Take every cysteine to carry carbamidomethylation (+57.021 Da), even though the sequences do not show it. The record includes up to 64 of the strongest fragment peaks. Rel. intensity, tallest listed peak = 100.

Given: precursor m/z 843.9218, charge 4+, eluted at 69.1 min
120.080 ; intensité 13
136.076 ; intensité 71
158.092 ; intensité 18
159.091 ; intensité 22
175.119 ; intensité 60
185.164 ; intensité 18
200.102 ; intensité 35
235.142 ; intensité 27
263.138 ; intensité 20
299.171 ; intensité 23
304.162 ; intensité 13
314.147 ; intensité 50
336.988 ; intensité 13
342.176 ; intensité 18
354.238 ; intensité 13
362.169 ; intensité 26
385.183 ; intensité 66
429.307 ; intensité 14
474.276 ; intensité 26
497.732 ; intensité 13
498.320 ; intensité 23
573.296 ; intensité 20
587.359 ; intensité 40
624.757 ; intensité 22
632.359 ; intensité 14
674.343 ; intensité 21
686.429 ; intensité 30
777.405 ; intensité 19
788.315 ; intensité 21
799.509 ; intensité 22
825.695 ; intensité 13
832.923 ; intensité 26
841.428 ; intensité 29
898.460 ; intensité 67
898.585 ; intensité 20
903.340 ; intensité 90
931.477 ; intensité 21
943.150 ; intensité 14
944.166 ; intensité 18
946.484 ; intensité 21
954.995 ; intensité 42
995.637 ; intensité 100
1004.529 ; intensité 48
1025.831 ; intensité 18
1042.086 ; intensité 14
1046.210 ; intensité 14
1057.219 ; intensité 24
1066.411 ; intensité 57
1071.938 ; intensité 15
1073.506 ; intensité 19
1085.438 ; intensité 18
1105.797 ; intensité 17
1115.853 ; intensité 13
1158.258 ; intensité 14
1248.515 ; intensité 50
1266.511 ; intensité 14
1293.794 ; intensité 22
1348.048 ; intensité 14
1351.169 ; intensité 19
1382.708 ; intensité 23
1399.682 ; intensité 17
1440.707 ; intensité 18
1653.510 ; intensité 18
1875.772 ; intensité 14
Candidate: (+43.01)-RMPCAEDYLSVVLNQLCVLHEKTPVSDR - 90%
Modifications: carbamylation on the N-terminus; Monoisotopic mass: 3371.6425 Da; Matched intensity: 42%; Bond coverage: 14 of 27; Protein match: Albumin (ALB, P02768); Position in protein: 469-496
Annotation:
120.080 ; intensité 13 "?"
136.076 ; intensité 71 "imm Y"
158.092 ; intensité 18 "y1-NH3"
159.091 ; intensité 22 "?"
175.119 ; intensité 60 "y1"
185.164 ; intensité 18 "?"
200.102 ; intensité 35 "?"
235.142 ; intensité 27 "?"
263.138 ; intensité 20 "?"
299.171 ; intensité 23 "?"
304.162 ; intensité 13 "?"
314.147 ; intensité 50 "?"
336.988 ; intensité 13 "?"
342.176 ; intensité 18 "?"
354.238 ; intensité 13 "?"
362.169 ; intensité 26 "?"
385.183 ; intensité 66 "?"
429.307 ; intensité 14 "?"
474.276 ; intensité 26 "?"
497.732 ; intensité 13 "?"
498.320 ; intensité 23 "?"
573.296 ; intensité 20 "y5"
587.359 ; intensité 40 "?"
624.757 ; intensité 22 "b10-H2O^2+"
632.359 ; intensité 14 "?"
674.343 ; intensité 21 "y6"
686.429 ; intensité 30 "?"
777.405 ; intensité 19 "y13^2+"
788.315 ; intensité 21 "b6"
799.509 ; intensité 22 "?"
825.695 ; intensité 13 "?"
832.923 ; intensité 26 "y14-NH3^2+"
841.428 ; intensité 29 "y14^2+"
898.460 ; intensité 67 "y15^2+"
898.585 ; intensité 20 "?"
903.340 ; intensité 90 "b7"
931.477 ; intensité 21 "y8"
943.150 ; intensité 14 "?"
944.166 ; intensité 18 "?"
946.484 ; intensité 21 "y16-NH3^2+"
954.995 ; intensité 42 "y16^2+"
995.637 ; intensité 100 "?"
1004.529 ; intensité 48 "y17^2+"
1025.831 ; intensité 18 "?"
1042.086 ; intensité 14 "?"
1046.210 ; intensité 14 "?"
1057.219 ; intensité 24 "?"
1066.411 ; intensité 57 "b8"
1071.938 ; intensité 15 "?"
1073.506 ; intensité 19 "?"
1085.438 ; intensité 18 "?"
1105.797 ; intensité 17 "?"
1115.853 ; intensité 13 "?"
1158.258 ; intensité 14 "?"
1248.515 ; intensité 50 "b10-H2O"
1266.511 ; intensité 14 "b10"
1293.794 ; intensité 22 "?"
1348.048 ; intensité 14 "?"
1351.169 ; intensité 19 "?"
1382.708 ; intensité 23 "?"
1399.682 ; intensité 17 "?"
1440.707 ; intensité 18 "y12"
1653.510 ; intensité 18 "?"
1875.772 ; intensité 14 "?"

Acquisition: Material from Homo sapiens was analysed. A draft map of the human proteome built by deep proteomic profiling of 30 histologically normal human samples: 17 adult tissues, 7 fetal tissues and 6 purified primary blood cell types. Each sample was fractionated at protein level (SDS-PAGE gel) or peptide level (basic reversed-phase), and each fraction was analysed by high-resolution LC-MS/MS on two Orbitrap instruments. Conditions of this sample: clinical group: histologically normal; time: fetal; material: testis; extract: basic reversed-phase peptide fractionation; method: basic reversed-phase fractionation, LTQ Orbitrap Elite; fraction: 02. enzyme=trypsin. The peptide ions were fragmented by HCD.